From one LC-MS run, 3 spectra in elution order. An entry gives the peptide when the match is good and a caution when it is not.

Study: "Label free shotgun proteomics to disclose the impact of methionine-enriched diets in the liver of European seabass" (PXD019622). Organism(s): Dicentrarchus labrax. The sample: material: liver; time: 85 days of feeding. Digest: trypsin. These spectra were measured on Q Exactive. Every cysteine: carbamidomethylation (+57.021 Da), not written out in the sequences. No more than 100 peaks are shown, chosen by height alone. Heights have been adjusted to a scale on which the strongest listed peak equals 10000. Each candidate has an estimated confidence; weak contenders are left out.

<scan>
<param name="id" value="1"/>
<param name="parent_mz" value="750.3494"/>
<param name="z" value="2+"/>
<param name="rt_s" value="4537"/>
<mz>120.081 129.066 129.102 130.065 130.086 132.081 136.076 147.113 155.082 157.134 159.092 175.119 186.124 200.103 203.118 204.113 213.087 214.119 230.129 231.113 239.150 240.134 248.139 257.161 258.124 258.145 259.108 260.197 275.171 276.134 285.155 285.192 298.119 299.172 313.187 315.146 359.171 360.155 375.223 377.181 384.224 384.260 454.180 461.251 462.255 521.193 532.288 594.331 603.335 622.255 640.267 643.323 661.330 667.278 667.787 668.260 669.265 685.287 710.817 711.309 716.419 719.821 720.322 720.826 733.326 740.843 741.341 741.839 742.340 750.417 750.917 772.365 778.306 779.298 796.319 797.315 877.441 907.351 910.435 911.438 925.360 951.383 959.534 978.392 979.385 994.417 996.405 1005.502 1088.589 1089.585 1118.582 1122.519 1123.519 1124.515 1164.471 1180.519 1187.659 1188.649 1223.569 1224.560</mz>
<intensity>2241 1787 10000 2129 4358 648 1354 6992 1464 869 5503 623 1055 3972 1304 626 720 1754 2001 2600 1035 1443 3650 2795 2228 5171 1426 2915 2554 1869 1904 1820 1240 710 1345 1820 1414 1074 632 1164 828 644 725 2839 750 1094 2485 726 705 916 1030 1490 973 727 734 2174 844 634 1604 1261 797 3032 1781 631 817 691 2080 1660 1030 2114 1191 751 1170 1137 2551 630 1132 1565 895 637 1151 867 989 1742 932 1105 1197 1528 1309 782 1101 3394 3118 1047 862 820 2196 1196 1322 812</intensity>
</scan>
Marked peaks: nothing assigned
Peptide call: unassigned

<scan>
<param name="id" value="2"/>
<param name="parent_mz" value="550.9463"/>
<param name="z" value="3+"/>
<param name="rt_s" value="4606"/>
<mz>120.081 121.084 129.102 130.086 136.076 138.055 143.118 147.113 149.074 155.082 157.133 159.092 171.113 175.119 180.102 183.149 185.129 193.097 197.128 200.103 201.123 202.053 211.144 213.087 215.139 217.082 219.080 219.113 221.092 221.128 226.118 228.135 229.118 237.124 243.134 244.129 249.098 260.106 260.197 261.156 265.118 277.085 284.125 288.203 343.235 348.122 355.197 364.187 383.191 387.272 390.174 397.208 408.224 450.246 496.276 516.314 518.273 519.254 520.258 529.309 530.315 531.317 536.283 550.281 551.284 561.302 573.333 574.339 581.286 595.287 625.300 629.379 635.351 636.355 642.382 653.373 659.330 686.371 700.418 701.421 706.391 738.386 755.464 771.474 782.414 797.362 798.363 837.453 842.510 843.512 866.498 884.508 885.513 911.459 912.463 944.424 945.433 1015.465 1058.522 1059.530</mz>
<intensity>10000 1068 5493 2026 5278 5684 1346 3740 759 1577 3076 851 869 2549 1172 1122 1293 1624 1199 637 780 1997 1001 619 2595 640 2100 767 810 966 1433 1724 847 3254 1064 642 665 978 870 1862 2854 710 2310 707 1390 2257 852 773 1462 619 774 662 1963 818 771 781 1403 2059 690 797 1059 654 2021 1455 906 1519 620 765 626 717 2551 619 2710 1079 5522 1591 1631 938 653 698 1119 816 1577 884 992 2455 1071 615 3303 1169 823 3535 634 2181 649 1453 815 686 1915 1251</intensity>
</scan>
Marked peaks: nothing assigned
Peptide call: not identified

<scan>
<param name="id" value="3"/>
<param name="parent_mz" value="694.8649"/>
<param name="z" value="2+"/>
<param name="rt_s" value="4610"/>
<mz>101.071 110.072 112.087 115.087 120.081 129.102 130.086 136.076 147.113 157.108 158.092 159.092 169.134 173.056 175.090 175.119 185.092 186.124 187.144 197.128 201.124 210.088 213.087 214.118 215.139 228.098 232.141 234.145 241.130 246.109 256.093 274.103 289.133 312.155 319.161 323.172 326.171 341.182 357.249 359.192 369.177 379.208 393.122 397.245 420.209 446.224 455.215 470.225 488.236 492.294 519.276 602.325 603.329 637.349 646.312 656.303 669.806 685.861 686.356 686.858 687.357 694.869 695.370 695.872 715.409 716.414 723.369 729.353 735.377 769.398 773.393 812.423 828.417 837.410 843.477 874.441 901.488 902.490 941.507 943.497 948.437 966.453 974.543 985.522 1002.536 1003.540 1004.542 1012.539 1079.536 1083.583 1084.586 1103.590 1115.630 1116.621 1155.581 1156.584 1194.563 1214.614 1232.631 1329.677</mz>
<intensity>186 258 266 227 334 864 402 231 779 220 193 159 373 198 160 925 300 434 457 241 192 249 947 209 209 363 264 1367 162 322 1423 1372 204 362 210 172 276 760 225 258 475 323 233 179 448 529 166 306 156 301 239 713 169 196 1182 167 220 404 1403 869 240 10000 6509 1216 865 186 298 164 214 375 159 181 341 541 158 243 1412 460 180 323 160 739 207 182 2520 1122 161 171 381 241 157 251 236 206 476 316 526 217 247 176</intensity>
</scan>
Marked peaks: nothing assigned
Peptide call: none found